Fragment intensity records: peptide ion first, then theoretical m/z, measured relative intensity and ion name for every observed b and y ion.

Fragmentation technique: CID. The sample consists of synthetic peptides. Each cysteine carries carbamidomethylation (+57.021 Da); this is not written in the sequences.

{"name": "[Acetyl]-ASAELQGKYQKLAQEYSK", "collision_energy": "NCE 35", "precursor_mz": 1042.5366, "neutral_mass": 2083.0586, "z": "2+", "moz": [1257.647, 1442.764, 725.346, 401.167, 838.430, 966.525, 1359.727, 1430.764, 842.457, 986.013, 990.489, 1558.822, 1118.548, 514.251, 1246.643, 1094.584, 1687.865, 397.208, 526.251, 699.331, 1385.742, 654.309, 969.484, 1570.822, 906.978, 721.886, 925.968, 942.497, 1683.906, 785.915, 844.436, 715.886, 827.426, 642.309, 680.367, 693.375, 1812.949, 1850.928, 629.327, 779.915], "intensity": [999, 949, 709, 639, 609, 490, 460, 410, 380, 360, 340, 300, 290, 270, 270, 250, 250, 240, 240, 240, 230, 210, 200, 200, 150, 140, 130, 110, 110, 100, 80, 50, 50, 30, 30, 30, 30, 30, 20, 20], "ion": ["y10", "y12", "y6", "b4", "y7", "y8", "b12", "b13", "y14^2", "y17^2", "b9", "b14", "b10", "b5", "b11", "y9", "b15", "y3", "y4", "b7", "y11", "y5", "b17^2", "y13", "y15^2", "y12^2", "b16^2", "y16^2", "y14", "y13^2", "b15^2", "b13^2", "b8", "b6", "b12^2", "y11^2", "y15", "b16", "y10^2", "b14^2"]}

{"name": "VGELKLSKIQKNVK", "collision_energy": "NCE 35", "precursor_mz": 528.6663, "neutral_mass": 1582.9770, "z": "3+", "moz": [742.962, 719.443, 649.930, 593.388, 729.462, 669.909, 727.435, 484.811, 616.378, 714.451, 472.798, 365.235, 640.403, 244.663, 428.269, 488.319, 286.140, 399.224, 612.887, 429.282, 855.530, 360.224, 157.097, 548.840, 857.557, 944.589, 1057.673, 246.181, 968.614, 308.692, 364.221], "intensity": [999, 779, 619, 440, 300, 260, 200, 190, 190, 180, 170, 160, 150, 140, 120, 120, 110, 110, 110, 90, 90, 50, 30, 30, 30, 30, 30, 20, 20, 10, 10], "ion": ["y13^2", "b13^2", "y11^2", "y10^2", "y6", "b12^2", "b7", "b9^2", "y5", "y12^2", "y8^2", "y6^2", "b6", "y4^2", "b8^2", "y4", "b3", "b4", "b11^2", "y7^2", "b8", "y3", "b2", "b10^2", "y7", "y8", "y9", "y2", "b9", "y5^2", "b7^2"]}

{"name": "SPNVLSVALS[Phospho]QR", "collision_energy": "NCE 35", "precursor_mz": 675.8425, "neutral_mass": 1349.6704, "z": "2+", "moz": [654.297, 953.482, 840.398, 398.203, 511.287, 470.176, 583.260, 526.779, 753.365, 881.509, 632.326, 598.320, 768.425, 697.388, 303.178, 1176.566, 299.135, 583.800, 1052.550, 377.186, 477.244, 1166.593], "intensity": [999, 829, 569, 559, 460, 410, 350, 330, 240, 240, 230, 220, 200, 160, 130, 130, 90, 70, 60, 50, 50, 10], "ion": ["y5", "y8", "y7", "b4", "b5", "y3", "y4", "y9^2", "y6", "b9", "y11^2", "b6", "b8", "b7", "y2", "b11", "b3", "y10^2", "y9", "y6^2", "y8^2", "y10"]}

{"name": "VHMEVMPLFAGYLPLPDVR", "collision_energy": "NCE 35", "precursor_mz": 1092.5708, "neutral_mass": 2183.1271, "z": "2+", "moz": [1457.815, 696.404, 727.327, 1488.738, 1029.573, 1588.856, 596.286, 809.488, 1155.569, 1100.610, 1247.678, 1375.654, 486.267, 497.218, 1698.875, 729.411, 937.463, 1043.037, 1687.924, 1948.007, 368.175, 972.551, 1816.967, 1212.590, 1910.954, 1084.532, 1360.762, 578.288, 974.507, 599.351, 824.379], "intensity": [999, 527, 450, 318, 285, 285, 209, 176, 165, 154, 121, 121, 110, 99, 88, 77, 77, 66, 66, 66, 55, 55, 55, 44, 44, 33, 33, 22, 22, 11, 11], "ion": ["y13", "y6", "b6", "b13", "y9", "y14", "b5", "y7", "b10", "y10", "y11", "b12", "y4", "b4", "b15", "y13^2", "b8", "y18^2", "y15", "y17", "b3", "y8", "y16", "b11", "b17", "b9", "y12", "b10^2", "y17^2", "y5", "b7"]}

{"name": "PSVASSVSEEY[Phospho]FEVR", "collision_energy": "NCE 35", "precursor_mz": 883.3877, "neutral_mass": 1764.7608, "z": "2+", "moz": [1138.445, 1411.578, 1324.546, 1237.514, 793.328, 922.371, 1482.615, 791.345, 355.198, 550.298, 844.405, 284.160, 628.330, 834.861, 442.230, 973.447, 1051.413, 1492.588, 1591.656, 274.187, 529.262, 715.362, 1216.477, 403.230, 569.726, 662.776, 619.260, 706.292, 741.811, 1363.545, 1581.683], "intensity": [999, 260, 240, 190, 180, 160, 150, 90, 70, 70, 70, 60, 60, 60, 50, 50, 50, 50, 50, 40, 40, 40, 40, 30, 30, 30, 20, 20, 20, 20, 10], "ion": ["y8", "y11", "y10", "y9", "y5", "y6", "y12", "y13^2", "b4", "y4", "b9", "b3", "b7", "y14^2", "b5", "b10", "y7", "b13", "b14", "y2", "b6", "b8", "b11", "y3", "y8^2", "y10^2", "y9^2", "y11^2", "y12^2", "b12", "y13"]}

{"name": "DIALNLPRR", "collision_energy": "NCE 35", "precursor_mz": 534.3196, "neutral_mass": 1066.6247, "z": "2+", "moz": [476.806, 428.273, 300.155, 420.264, 229.118, 384.746, 893.520, 175.119, 655.400, 640.366, 328.204, 413.239, 541.357, 768.484, 839.521, 271.182, 527.282], "intensity": [999, 140, 120, 120, 90, 80, 70, 60, 50, 30, 20, 20, 20, 20, 20, 10, 10], "ion": ["y8^2", "y3", "b3", "y7^2", "b2", "y6^2", "b8", "y1", "y5", "b6", "y5^2", "b4", "y4", "y6", "y7", "y4^2", "b5"]}

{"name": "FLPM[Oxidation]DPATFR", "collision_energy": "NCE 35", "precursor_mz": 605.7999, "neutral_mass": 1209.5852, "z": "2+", "moz": [475.724, 950.440, 591.325, 261.160, 706.352], "intensity": [999, 120, 40, 20, 20], "ion": ["y8^2", "y8", "y5", "b2", "y6"]}

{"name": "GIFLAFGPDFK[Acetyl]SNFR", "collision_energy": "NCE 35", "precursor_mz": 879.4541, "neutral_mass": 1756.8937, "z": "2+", "moz": [1109.537, 1052.516, 1256.606, 649.371, 706.392, 1327.643, 502.302, 523.262, 1235.646, 794.401, 693.368, 720.867, 628.807, 840.436, 1065.540, 318.181, 664.325, 431.265, 661.843, 1436.721, 1583.789, 322.187, 436.230, 918.472, 1322.678, 555.272, 955.463, 1440.727], "intensity": [999, 669, 569, 270, 220, 180, 150, 130, 110, 100, 90, 70, 50, 50, 50, 40, 40, 30, 30, 30, 30, 20, 20, 20, 20, 10, 10, 10], "ion": ["y9", "y8", "y10", "b6", "b7", "y11", "b5", "y4", "b11", "y13^2", "y5", "y12^2", "y10^2", "y6", "b10", "b3", "y11^2", "b4", "b12^2", "b13", "b14", "y2", "y3", "b9", "b12", "y9^2", "y7", "y12"]}

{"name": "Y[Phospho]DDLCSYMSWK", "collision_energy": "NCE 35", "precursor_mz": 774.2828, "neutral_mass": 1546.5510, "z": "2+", "moz": [961.391, 801.360, 747.206, 420.224, 551.265, 714.328, 1128.341, 359.064, 1189.502, 587.175, 474.091, 1074.475, 997.301, 1401.453, 333.192, 834.238, 1215.373, 537.741, 595.254, 401.184, 652.768, 1304.529, 357.668], "intensity": [999, 709, 579, 400, 350, 330, 330, 240, 220, 210, 180, 180, 150, 140, 130, 90, 60, 50, 50, 30, 30, 30, 20], "ion": ["y7", "y6", "b5", "y3", "y4", "y5", "b8", "b2", "y9", "b4", "b3", "y8", "b7", "b10", "y2", "b6", "b9", "y8^2", "y9^2", "y6^2", "y10^2", "y10", "y5^2"]}

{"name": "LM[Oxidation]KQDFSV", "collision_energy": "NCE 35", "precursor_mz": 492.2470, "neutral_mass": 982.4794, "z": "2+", "moz": [723.367, 433.707, 779.376, 205.118, 632.307, 261.127, 870.403, 866.408, 352.187, 435.705, 390.191, 517.280, 595.272, 389.222, 467.214, 316.657], "intensity": [999, 825, 523, 383, 232, 186, 151, 139, 105, 105, 93, 81, 58, 35, 23, 12], "ion": ["y6", "b7^2", "b6", "y2", "b5", "b2", "y7", "b7", "y3", "y7^2", "b6^2", "b4", "y5", "b3", "y4", "b5^2"]}

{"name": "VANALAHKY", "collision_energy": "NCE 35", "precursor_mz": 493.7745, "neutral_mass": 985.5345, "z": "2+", "moz": [408.722, 444.240, 816.436, 518.272, 631.356, 310.176, 403.238, 677.373, 447.235, 702.393, 356.193, 285.156, 171.113, 469.277, 805.468, 887.473, 182.081, 540.314, 339.190, 351.700], "intensity": [999, 729, 609, 569, 519, 440, 360, 360, 330, 330, 260, 230, 200, 180, 160, 100, 90, 80, 30, 20], "ion": ["y7^2", "y8^2", "y7", "y4", "y5", "y2", "b8^2", "b7", "y3", "y6", "b4", "b3", "b2", "b5", "b8", "y8", "y1", "b6", "b7^2", "y6^2"]}

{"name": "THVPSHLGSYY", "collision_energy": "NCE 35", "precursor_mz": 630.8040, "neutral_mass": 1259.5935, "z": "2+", "moz": [923.426, 338.182, 239.114, 1022.494, 540.267, 772.410, 458.735, 580.280, 345.145, 602.282, 659.326, 415.219, 916.464, 739.341, 829.432, 432.177, 435.235, 489.198, 522.267, 826.373, 386.709, 1079.527], "intensity": [999, 609, 400, 390, 240, 90, 70, 70, 60, 60, 50, 40, 40, 30, 30, 20, 20, 20, 20, 20, 10, 10], "ion": ["y8", "b3", "b2", "y9", "b10^2", "b7", "b9^2", "y10^2", "y2", "y5", "b6", "b8^2", "b9", "y6", "b8", "y3", "b4", "y4", "b5", "y7", "b7^2", "b10"]}

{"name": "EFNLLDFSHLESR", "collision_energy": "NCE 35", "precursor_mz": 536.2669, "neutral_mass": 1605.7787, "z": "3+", "moz": [552.278, 495.736, 438.222, 608.820, 665.841, 364.688, 321.172, 504.245, 262.151], "intensity": [999, 460, 130, 110, 110, 40, 20, 20, 10], "ion": ["y9^2", "y8^2", "y7^2", "y10^2", "y11^2", "y6^2", "y5^2", "b4", "y2"]}

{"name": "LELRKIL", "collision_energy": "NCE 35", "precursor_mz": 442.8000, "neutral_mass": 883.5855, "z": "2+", "moz": [377.253, 245.186, 642.466, 386.258, 321.737, 640.414, 243.134, 753.498, 771.509, 529.382, 512.319, 256.663, 320.711, 132.102, 356.218, 373.281], "intensity": [999, 300, 290, 280, 250, 220, 140, 100, 70, 60, 40, 30, 30, 20, 20, 20], "ion": ["b6^2", "y2", "y5", "y6^2", "y5^2", "b5", "b2", "b6", "y6", "y4", "b4", "b4^2", "b5^2", "y1", "b3", "y3"]}